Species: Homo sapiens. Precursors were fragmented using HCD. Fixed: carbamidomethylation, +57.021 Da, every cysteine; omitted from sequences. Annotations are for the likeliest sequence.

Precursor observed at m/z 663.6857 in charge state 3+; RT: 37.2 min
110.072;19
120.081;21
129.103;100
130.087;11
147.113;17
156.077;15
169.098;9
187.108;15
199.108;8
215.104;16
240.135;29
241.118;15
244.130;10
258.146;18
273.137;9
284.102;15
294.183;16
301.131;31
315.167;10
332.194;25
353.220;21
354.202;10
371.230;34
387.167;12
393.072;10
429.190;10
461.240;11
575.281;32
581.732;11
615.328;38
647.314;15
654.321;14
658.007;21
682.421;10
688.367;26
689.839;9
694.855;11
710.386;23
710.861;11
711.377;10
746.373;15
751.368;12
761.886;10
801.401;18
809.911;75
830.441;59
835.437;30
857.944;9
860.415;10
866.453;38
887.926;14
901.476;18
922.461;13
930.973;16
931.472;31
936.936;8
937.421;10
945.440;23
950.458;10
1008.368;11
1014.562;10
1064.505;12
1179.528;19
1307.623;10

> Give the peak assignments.
147.113 = y1 +K, 332.194 = y3 +GQ, 461.240 = y4 +E, 575.281 = y5 +N, 688.367 = y6 +I, 835.437 = y7 +F, 950.458 = y8 +D, 1064.505 = y9 +N, 1179.528 = y10 +D, 1307.623 = y11 +K, 654.321 = y11++, 710.861 = y12++ +L, 809.911 = y14++ +PT, 866.453 = y15++ +L, 930.973 = y16++ +E, 258.146 = b2 +KE, 371.230 = b3 +L, 682.421 = b6 +PTL, 857.944 = b15++, 129.103 = y1-H2O, 130.087 = y1-NH3, 315.167 = y3-NH3, 801.401 = y14-NH3++, 922.461 = y16-NH3++, 240.135 = b2-H2O, 241.118 = b2-NH3, 353.220 = b3-H2O, 354.202 = b3-NH3, 658.007 = parent-NH3+++, 199.108 = int(PT), 244.130 = int(KD), 120.081 = immonium F, 931.472 = y16++ isotope

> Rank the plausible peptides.
- KELPTLKDNDFINEGQK, probability 99%

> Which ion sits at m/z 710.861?
m/z 710.861: y12++, the last 12 residues (LKDNDFINEGQK), charge 2+.

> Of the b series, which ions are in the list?
b2, b3, b6 and b15.